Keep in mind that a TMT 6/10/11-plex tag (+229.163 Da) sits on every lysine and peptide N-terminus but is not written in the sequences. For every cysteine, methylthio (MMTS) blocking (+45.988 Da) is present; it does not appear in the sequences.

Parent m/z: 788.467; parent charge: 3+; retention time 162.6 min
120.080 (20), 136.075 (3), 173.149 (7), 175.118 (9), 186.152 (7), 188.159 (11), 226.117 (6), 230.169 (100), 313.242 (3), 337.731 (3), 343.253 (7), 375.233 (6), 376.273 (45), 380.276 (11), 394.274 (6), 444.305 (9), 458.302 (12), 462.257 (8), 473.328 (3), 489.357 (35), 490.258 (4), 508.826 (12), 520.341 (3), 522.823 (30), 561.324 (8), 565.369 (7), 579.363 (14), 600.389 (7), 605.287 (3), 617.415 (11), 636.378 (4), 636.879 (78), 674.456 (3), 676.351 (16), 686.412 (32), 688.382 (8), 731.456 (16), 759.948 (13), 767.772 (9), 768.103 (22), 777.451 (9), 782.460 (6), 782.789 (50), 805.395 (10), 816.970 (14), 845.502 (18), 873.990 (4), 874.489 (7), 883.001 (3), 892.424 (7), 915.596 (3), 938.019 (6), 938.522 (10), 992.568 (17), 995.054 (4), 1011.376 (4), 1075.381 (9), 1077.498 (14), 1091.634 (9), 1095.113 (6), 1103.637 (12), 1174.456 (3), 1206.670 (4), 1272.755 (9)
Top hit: SKLQEIDVFNNQLK
Est. probability: 0.99
Molecular formula: C98[13C]12H182N23[15N]3O30; Calculated mass: 2362.3829 Da; Backbone bonds with an ion: 12 of 13; Neutral mass: 2362.379 Da
Marked peaks: 230.17: intact tag, 636.88: b7²⁺, 782.79: parent-NH3³⁺, 376.27: y1, 489.36: y2, 686.41: b8²⁺, 522.82: b5²⁺, 120.08: immonium F, 845.50: y5, 992.57: y6, 731.46: y4, 579.36: b6²⁺, 816.97: b10²⁺, 759.95: b9²⁺, 458.30: b4²⁺, 617.42: y3, 938.52: b12²⁺+i, 1091.63: y7, 1272.76: b7, 874.49: b11²⁺+i, 600.39: y3-NH3, 938.02: b12²⁺, 394.27: b3²⁺, 782.46: parent-H2O³⁺, 873.99: b11²⁺, 1206.67: y8, 915.60: b4, 674.46: b2, 337.73: b2²⁺

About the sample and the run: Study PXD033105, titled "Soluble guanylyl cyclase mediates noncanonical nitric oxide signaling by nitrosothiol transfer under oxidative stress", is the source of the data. The study's record names Mus musculus and Rattus norvegicus. The peptides come from proteins digested with trypsin. Run on Q Exactive HF.